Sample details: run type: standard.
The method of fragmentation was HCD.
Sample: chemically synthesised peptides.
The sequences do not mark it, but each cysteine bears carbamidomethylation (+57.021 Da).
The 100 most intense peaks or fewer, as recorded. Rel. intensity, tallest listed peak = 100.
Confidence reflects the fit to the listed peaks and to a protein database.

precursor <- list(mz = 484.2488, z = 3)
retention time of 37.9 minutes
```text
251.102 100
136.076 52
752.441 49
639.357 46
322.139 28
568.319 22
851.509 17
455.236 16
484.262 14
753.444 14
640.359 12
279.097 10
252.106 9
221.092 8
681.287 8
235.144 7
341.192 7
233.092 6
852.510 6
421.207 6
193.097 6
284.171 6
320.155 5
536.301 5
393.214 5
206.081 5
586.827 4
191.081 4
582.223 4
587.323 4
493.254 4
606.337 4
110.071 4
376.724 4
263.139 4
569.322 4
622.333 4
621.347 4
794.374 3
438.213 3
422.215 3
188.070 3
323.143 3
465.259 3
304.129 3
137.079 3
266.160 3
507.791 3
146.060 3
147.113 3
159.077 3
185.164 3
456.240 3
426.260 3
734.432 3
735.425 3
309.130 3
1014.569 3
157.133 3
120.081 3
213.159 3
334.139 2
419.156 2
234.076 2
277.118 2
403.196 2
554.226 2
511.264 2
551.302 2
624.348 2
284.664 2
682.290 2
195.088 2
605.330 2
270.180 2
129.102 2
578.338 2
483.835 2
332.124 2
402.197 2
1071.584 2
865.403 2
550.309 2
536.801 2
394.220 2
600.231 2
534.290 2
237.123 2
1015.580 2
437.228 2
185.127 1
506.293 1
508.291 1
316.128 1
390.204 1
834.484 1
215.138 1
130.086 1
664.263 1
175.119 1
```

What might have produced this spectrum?
1) DYTGYVLALNGHK 0.99

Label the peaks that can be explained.
251.102 a2, 136.076 imm(Y), 752.441 y7, 639.357 y6, 322.139 internal YTG, 568.319 y5, 851.509 y8, 455.236 y4, 753.444 y7 M+1, 640.359 y6 M+1, 279.097 b2, 252.106 a2 M+1, 221.092 internal GY, 681.287 b6-H2O, 235.144 internal YV-CO, 341.192 y3, 852.510 y8 M+1, 421.207 internal TGYV, 193.097 internal GY-CO, 284.171 y2, 536.301 y10 2+, 586.827 y11 2+, 582.223 b5-H2O, 587.323 y11 2+ M+1, 110.071 imm(H), 376.724 y7 2+, 263.139 internal YV, 569.322 y5 M+1, 622.333 y6-NH3, 794.374 b7-H2O, 438.213 y4-NH3, 422.215 internal LNGH, 323.143 internal YTG M+1, 304.129 internal YTG-H2O, 137.079 imm(Y) M+1, 266.160 y2-H2O, 507.791 y9 2+, 147.113 y1, 159.077 internal TG, 185.164 internal VL-CO, 456.240 y4 M+1, 426.260 y8 2+, 309.130 internal NGH, 1014.569 y9, 157.133 internal LA-CO, 213.159 internal VL, 419.156 b4-H2O, 284.664 y5 2+, 682.290 b6-H2O M+1, 195.088 internal GH, 129.102 y1-H2O, 1071.584 y10, 865.403 b8-H2O, 536.801 y10 2+ M+1, 600.231 b5, 1015.580 y9 M+1, 437.228 y4-H2O, 185.127 internal LA, 508.291 y9 2+ M+1, 834.484 y8-NH3, 130.086 y1-NH3

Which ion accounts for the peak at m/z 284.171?
Peak m/z 284.171 -> y2: the last 2 residues (HK), charge 1+.

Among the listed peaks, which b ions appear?
b2 and b5.